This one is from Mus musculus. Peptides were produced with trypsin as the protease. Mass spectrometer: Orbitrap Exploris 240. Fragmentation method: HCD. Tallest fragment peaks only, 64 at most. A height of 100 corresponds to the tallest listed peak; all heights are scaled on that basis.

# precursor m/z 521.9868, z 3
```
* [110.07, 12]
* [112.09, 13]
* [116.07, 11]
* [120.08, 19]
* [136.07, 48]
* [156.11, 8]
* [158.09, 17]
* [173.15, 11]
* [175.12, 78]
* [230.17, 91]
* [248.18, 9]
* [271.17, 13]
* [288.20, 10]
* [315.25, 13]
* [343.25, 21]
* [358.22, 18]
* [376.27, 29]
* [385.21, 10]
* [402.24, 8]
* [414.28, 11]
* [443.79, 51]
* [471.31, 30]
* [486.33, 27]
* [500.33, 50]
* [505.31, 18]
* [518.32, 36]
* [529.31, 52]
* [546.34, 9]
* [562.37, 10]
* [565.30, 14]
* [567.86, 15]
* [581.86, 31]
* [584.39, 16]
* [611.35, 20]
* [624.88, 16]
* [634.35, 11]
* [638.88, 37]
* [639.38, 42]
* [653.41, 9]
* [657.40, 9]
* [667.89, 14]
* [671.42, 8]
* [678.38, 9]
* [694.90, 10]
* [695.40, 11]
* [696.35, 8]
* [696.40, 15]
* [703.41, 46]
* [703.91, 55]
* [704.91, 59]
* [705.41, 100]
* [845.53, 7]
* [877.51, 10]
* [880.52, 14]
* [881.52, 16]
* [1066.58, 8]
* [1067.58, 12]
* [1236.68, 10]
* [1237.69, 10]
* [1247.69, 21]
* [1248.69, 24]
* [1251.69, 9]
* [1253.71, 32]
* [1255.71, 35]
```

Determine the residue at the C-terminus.
Arginine, symbol R.

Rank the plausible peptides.
[+229.1629]-LADK[+229.1629]LYNLR (very strong)

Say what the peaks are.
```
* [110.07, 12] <unknown>
* [112.09, 13] <imm(R-NH3)>
* [116.07, 11] <unknown>
* [120.08, 19] <unknown>
* [136.07, 48] <imm(Y)>
* [156.11, 8] <unknown>
* [158.09, 17] <y1-NH3>
* [173.15, 11] <unknown>
* [175.12, 78] <y1>
* [230.17, 91] <whole tag>
* [248.18, 9] <unknown>
* [271.17, 13] <y2-NH3>
* [288.20, 10] <y2>
* [315.25, 13] <a1>
* [343.25, 21] <b1>
* [358.22, 18] <unknown>
* [376.27, 29] <unknown>
* [385.21, 10] <y3-NH3>
* [402.24, 8] <y3>
* [414.28, 11] <b2>
* [443.79, 51] <b4++>
* [471.31, 30] <unknown>
* [486.33, 27] <unknown>
* [500.33, 50] <b5++>
* [505.31, 18] <unknown>
* [518.32, 36] <y6++>
* [529.31, 52] <b3>
* [546.34, 9] <unknown>
* [562.37, 10] <unknown>
* [565.30, 14] <y4>
* [567.86, 15] <unknown>
* [581.86, 31] <b6++>
* [584.39, 16] <unknown>
* [611.35, 20] <y8++>
* [624.88, 16] <unknown>
* [634.35, 11] <unknown>
* [638.88, 37] <b7++>
* [639.38, 42] <b7++ M+1>
* [653.41, 9] <unknown>
* [657.40, 9] <int(ADK[+229.1629]L)>
* [667.89, 14] <unknown>
* [671.42, 8] <unknown>
* [678.38, 9] <y5>
* [694.90, 10] <unknown>
* [695.40, 11] <unknown>
* [696.35, 8] <unknown>
* [696.40, 15] <unknown>
* [703.41, 46] <unknown>
* [703.91, 55] <unknown>
* [704.91, 59] <unknown>
* [705.41, 100] <unknown>
* [845.53, 7] <unknown>
* [877.51, 10] <unknown>
* [880.52, 14] <unknown>
* [881.52, 16] <unknown>
* [1066.58, 8] <unknown>
* [1067.58, 12] <unknown>
* [1236.68, 10] <unknown>
* [1237.69, 10] <unknown>
* [1247.69, 21] <unknown>
* [1248.69, 24] <unknown>
* [1251.69, 9] <unknown>
* [1253.71, 32] <unknown>
* [1255.71, 35] <unknown>
```

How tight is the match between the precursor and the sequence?
Computed m/z 521.9923, giving -10.5 ppm error.